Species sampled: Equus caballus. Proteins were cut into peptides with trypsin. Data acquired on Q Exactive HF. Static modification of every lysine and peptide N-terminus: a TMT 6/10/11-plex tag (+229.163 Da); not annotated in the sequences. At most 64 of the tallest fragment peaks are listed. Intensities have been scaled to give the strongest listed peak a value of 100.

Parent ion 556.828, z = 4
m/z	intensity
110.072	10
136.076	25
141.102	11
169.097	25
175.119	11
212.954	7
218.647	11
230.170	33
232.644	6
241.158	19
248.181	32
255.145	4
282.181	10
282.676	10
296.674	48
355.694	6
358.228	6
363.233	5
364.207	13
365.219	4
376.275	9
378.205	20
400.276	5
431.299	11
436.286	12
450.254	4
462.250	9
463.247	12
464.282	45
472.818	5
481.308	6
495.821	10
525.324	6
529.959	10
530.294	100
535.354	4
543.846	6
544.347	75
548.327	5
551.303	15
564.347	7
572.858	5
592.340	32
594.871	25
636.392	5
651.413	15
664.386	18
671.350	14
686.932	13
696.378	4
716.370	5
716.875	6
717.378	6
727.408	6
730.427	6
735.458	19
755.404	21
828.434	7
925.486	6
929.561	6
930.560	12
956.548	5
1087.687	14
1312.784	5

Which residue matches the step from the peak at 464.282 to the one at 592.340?
Observed difference: 128.058. Matching residue: glutamine (Q). Residue mass: 128.059.

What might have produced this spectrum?
PHQYPALTPEQKK 0.99

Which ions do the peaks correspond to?
110.072 -> Imm-H, 136.076 -> Imm-Y, 141.102 -> int PA-CO, 169.097 -> int PA, 230.170 -> cleaved tag, 232.644 -> b2 2+, 282.181 -> int PAL, 296.674 -> b3 2+, 363.233 -> y5 3+, 376.275 -> y1, 378.205 -> b4 2+, 431.299 -> y3 2+, 436.286 -> a2, 462.250 -> b6 2+, 464.282 -> b2, 495.821 -> y4 2+, 544.347 -> y5 2+, 564.347 -> a3, 592.340 -> b3, 594.871 -> y6 2+, 651.413 -> y7 2+, 686.932 -> y8 2+, 727.408 -> a4, 735.458 -> y9 2+, 755.404 -> b4, 1087.687 -> y5

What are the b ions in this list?
b2, b3, b4 and b6.